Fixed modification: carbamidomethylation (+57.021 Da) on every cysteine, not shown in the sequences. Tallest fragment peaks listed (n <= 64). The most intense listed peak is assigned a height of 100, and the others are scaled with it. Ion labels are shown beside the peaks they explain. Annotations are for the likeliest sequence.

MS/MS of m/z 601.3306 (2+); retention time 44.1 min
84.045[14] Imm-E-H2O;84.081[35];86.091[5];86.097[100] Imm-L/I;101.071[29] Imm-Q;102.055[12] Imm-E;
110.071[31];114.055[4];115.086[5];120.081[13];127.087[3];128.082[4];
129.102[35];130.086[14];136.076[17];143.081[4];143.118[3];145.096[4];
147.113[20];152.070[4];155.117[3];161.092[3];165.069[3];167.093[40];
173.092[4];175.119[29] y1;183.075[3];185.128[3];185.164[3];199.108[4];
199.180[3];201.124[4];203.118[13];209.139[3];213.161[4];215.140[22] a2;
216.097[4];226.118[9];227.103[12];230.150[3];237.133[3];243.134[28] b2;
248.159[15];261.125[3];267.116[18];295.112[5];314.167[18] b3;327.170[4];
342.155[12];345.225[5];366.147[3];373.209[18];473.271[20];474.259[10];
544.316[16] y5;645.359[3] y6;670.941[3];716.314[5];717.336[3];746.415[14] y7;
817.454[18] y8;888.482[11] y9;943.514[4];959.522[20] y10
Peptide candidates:
  IEAAATTGQLAR	99%
Modified residues: none; Elemental formula: C50H88N16O18; Calculated mass: 1200.6463 Da; Precursor error: +0.3 ppm; Protein: Uncharacterized protein (LOC100227069, H0Z8U7); Observed mass: 1200.647 Da; Residues the ladder does not order: I1-E2, G8-A11

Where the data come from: This sample is of Taeniopygia guttata origin. The study characterises the germline-restricted chromosome (GRC) of the zebra finch and tests whether GRC-linked gene paralogs are translated. Testes from seven males and ovaries from two females were analysed by gel-fractionated shotgun proteomics, searching for peptides specific to GRC-linked versus autosomal paralogs. Digestion: trypsin. Peptides were fragmented with HCD and the spectra were recorded on Q Exactive.